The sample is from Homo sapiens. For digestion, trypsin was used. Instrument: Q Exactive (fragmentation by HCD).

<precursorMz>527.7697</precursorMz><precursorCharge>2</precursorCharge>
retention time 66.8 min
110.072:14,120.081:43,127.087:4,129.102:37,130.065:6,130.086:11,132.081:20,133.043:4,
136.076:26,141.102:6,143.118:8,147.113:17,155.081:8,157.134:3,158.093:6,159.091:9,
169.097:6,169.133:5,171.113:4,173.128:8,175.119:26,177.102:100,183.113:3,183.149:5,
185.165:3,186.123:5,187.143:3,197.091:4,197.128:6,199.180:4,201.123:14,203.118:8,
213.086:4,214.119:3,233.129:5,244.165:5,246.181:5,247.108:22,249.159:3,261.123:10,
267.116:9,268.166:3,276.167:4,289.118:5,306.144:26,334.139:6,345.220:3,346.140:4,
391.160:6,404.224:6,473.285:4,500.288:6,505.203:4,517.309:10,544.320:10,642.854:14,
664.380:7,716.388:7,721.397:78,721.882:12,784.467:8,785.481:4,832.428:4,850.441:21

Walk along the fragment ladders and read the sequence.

A precursor at m/z 527.7697 with charge 2+ means a neutral mass of 1053.525 Da.

Beginning at water plus a proton (19.018), read the y ions from the C-terminus:
y1 175.119: +156.101 = R
y2 276.167: +101.048 = T
y3 404.224: +128.057 = Q
y4 517.309: +113.085 = L/I
y5 664.380: +147.071 = F
y6 721.397: +57.017 = G
y7 850.441: +129.044 = E
Gap from the last y ion to MH+: 204.09 = F with the terminal +57.02

b ions, from the N-terminus, starting at a proton (1.007):
b2 334.139: +333.132 = possibly F + W, or M(+15.99) + W (order not shown)
b3 391.160: +57.021 = G

Record: peptide (+57.02)-FEGFIQTR, matched; mass 1053.524 Da, calculated. These steps cannot tell L from I.

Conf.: 85%
What each peak is:
- y1 +R, 175.119
- y2 +T, 276.167
- y3 +Q, 404.224
- y4 +I, 517.309
- y5 +F, 664.380
- y6 +G, 721.397
- y7 +E, 850.441
- b2 +(+57.02)-FE, 334.139
- b3 +G, 391.160
- y1-NH3, 158.093
- y7-H2O, 832.428
- a1, 177.102
- a2, 306.144
- imm F, 120.081